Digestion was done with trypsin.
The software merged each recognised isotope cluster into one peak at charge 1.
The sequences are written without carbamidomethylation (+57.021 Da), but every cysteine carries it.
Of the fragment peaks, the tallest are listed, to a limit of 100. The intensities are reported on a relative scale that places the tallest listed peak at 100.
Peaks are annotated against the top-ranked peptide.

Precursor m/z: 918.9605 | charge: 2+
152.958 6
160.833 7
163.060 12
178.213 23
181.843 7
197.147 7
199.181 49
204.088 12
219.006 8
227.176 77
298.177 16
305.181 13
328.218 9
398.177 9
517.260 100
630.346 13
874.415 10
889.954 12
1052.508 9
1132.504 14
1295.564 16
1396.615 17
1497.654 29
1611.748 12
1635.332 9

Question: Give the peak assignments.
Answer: 305.18 -> y3, 517.26 -> y5, 630.35 -> y6, 874.42 -> y8, 1132.50 -> y10, 1295.56 -> y11, 1396.62 -> y12, 1497.65 -> y13, 227.18 -> b2, 199.18 -> a2

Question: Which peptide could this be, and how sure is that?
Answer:
#1 IIITTYEEDELPDGTK (0.99)

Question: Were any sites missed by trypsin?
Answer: None.

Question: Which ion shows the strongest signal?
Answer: The signal at m/z 517.260 corresponds to y5, namely the last 5 residues (PDGTK), charge 1+.

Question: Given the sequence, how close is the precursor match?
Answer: The calculated m/z is 918.9593, so the error is +1.3 ppm.

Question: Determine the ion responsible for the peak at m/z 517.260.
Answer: m/z 517.260 corresponds to y5, i.e. the last 5 residues (PDGTK), charge 1+.